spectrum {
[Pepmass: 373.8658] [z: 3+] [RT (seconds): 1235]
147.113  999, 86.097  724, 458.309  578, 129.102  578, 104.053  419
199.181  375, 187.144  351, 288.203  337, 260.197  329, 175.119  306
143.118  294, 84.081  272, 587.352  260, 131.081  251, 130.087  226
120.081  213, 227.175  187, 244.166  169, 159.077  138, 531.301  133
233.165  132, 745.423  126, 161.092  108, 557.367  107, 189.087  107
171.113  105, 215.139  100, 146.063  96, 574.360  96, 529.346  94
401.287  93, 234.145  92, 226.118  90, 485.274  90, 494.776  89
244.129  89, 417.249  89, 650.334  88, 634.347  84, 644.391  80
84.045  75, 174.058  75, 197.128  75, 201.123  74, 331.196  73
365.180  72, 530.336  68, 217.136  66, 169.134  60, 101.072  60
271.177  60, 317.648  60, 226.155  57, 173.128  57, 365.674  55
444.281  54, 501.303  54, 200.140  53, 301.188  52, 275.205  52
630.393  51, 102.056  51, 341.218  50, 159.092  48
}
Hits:
* MDKDTAGLLR, very high
Backbone bonds with an ion: 8 of 9 | From protein: Obscurin (PSYICH_LOCUS8494, A0A9P0GFX6) | Organism: Psylliodes chrysocephalus | Precursor neutral mass: 1118.576 Da | Order not shown by the fragments: D2-K3
Matched peaks:
  84.081 imm(K-NH3)
  86.097 imm(L/I)
  104.053 imm(M)
  175.119 y1
  271.177 y2-NH3
  288.203 y2
  401.287 y3
  458.309 y4
  494.776 y9++
  529.346 y5
  630.393 y6
  745.423 y7

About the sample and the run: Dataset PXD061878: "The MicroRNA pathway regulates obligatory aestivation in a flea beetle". In terms of species, the sample is from Psylliodes chrysocephalus. Sample conditions: material: whole body, adult females (pool of 4). Digestion was done with trypsin. Instrument = Q Exactive; fragmentation = HCD.